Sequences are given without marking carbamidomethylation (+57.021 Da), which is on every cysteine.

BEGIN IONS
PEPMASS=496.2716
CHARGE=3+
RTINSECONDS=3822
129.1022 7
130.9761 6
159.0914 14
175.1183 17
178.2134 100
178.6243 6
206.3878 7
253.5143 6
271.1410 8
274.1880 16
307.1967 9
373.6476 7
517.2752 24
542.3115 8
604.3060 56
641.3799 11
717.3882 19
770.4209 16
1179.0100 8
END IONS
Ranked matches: {"LK[GG]WVEISNEVR": 0.99}
Modifications: a diglycine remnant of ubiquitin on K2
Formula: C66H107N19O20
Error: -0.7 ppm
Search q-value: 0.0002
Species: Homo sapiens
Peak annotations:
m/z 159.0914: imm W
m/z 175.1183: y1
m/z 274.1880: y2
m/z 517.2752: y4
m/z 542.3115: b3
m/z 604.3060: y5
m/z 641.3799: b4
m/z 717.3882: y6
m/z 770.4209: b5

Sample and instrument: Sample origin: Homo sapiens. Sample details: strain: HEK293T; material: cells; genotype: mysterin RING finger and RZ finger mutant (H4014N/H4509A) overexpression; extract: K-ε-GG ubiquitin remnant peptide enrichment. Peptides were generated by digestion with trypsin. Mass spectrometer Orbitrap Fusion Lumos, fragmentation HCD.